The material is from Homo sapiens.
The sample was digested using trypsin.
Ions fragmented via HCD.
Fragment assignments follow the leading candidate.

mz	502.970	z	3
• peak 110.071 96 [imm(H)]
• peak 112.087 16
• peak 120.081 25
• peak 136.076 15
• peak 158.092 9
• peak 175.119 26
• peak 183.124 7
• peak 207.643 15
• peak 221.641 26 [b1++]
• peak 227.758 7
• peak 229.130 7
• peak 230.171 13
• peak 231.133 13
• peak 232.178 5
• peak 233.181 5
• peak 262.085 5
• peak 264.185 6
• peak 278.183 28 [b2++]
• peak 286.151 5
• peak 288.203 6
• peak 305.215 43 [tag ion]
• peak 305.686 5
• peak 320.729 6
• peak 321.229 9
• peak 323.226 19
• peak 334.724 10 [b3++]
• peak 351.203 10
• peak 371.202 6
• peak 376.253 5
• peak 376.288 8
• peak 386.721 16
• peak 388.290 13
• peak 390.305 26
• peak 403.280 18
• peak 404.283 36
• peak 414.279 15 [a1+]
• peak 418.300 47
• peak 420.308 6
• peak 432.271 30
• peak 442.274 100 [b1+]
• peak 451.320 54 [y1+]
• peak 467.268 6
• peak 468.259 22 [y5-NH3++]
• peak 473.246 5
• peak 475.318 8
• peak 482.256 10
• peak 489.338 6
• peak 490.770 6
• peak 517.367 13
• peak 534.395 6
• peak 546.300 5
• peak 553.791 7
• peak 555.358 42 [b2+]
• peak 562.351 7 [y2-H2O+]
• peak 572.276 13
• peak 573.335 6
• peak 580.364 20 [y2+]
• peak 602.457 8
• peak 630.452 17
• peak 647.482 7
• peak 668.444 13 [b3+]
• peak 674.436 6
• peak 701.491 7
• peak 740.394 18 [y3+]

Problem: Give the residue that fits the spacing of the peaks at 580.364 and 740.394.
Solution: gap=160.030; residue=cysteine (C) with carbamidomethylation; residue mass=160.031

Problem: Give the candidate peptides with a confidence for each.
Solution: (+304.21)-HLLVC(+57.02)EK(+304.21) (confidence 98%)

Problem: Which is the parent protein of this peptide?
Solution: Ribonuclease P protein subunit p40 (RPP40, O75818), residues 13 to 19.

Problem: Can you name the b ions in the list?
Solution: b1, b2 and b3.

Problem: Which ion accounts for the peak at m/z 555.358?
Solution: It is b2+ at m/z 555.358: the first 2 residues (HL), charge 1+.

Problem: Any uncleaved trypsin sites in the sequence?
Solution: There are none.